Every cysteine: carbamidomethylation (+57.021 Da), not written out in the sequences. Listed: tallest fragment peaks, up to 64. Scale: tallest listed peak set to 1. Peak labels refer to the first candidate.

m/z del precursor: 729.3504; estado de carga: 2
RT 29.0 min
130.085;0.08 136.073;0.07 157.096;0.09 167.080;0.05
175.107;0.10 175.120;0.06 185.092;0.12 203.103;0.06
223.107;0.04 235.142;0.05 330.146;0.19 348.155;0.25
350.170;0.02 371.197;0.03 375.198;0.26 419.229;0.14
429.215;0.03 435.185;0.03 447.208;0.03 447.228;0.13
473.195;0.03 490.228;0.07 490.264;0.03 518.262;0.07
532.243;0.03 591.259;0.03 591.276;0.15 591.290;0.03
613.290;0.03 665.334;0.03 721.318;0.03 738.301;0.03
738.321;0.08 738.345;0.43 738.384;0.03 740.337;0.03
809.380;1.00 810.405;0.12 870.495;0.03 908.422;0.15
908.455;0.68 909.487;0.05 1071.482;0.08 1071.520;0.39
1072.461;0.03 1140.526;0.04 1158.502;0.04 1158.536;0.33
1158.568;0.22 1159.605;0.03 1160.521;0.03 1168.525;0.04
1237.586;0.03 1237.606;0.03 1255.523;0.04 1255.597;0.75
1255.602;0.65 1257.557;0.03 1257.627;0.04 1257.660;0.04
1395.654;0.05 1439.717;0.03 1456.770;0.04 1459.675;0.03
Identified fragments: Y immonium = 136.073 | a2 = 175.107 | y1 = 175.120 | b2-18 = 185.092 | b2 = 203.103 | internal-PSY-18 = 330.146 | internal-PSY = 348.155 | internal-SYV = 350.170 | y3 = 375.198 | internal-VAFT = 419.229 | internal-PSYV = 447.228 | y4-17 = 473.195 | y4 = 490.228 | internal-PSYVA = 518.262 | b5-18 = 532.243 | y5 = 591.276 | internal-PSYVAF = 665.334 | y6-17 = 721.318 | y6 = 738.345 | y7 = 809.380 | y8 = 908.455 | y9 = 1071.520 | y10-18 = 1140.526 | y10 = 1158.536 | y11-18 = 1237.586 | y11 = 1255.597
Putative IDs:
  TTPSYVAFTDAER 0.99
Modified residues: none; Elemental formula: C64H96N16O23; Theoretical neutral mass: 1456.6834 Da; Share of listed intensity explained: 69%; Bond coverage: 10 of 12; Source protein: Heat shock cognate 71 kDa protein (HSPA8_1, A0A6A5DFC0); Residues: 35-47; Organism: Schistosoma haematobium; Neutral mass: 1456.686 Da; Order not shown by the fragments: A11-E12

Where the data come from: Organism(s): Schistosoma haematobium. Sample details: strain: Egyptian strain. The peptides result from digestion with trypsin. Acquisition instrument: TripleTOF 5600.